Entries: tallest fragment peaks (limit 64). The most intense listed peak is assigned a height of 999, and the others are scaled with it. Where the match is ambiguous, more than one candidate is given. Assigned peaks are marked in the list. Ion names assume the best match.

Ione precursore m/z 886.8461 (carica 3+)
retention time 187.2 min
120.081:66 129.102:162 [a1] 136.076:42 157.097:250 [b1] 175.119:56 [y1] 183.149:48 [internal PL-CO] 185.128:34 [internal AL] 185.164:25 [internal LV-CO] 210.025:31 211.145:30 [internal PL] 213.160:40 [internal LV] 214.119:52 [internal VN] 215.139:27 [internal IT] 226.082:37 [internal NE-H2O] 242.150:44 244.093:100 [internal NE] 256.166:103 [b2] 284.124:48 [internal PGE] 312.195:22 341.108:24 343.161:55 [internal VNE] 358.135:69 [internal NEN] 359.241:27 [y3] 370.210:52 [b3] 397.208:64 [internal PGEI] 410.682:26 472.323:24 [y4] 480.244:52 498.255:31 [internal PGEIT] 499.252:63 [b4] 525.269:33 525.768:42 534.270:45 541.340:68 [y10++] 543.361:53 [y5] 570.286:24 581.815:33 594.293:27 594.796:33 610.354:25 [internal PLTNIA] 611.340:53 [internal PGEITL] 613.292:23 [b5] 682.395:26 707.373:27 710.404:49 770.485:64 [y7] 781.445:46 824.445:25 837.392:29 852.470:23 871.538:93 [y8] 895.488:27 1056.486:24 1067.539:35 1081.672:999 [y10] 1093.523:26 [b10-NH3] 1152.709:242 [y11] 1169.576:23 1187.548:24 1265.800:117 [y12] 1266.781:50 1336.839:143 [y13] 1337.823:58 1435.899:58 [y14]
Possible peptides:
* [Carbamyl]-LVNENPGEITLVALAPLTNIALALR (confidence 90%)
Modified residues: carbamylation on the N-terminus | Calculated mass: 2657.5116 Da | Error: +1.8 ppm | Matched intensity: 77% | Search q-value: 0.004 | Protein: Inosine/uridine-preferring nucleoside hydrolase domain-containing protein (DPMN_054594, A0A9D4HRS2) | Position in protein: 114-138 | Observed mass: 2657.516 Da

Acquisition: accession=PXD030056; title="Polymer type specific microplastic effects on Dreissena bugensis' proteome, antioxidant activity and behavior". Taxonomy: Dreissena rostriformis bugensis. Sample conditions: material: digestive gland. Peptides were produced with trypsin as the protease. MS used: Q Exactive HF-X.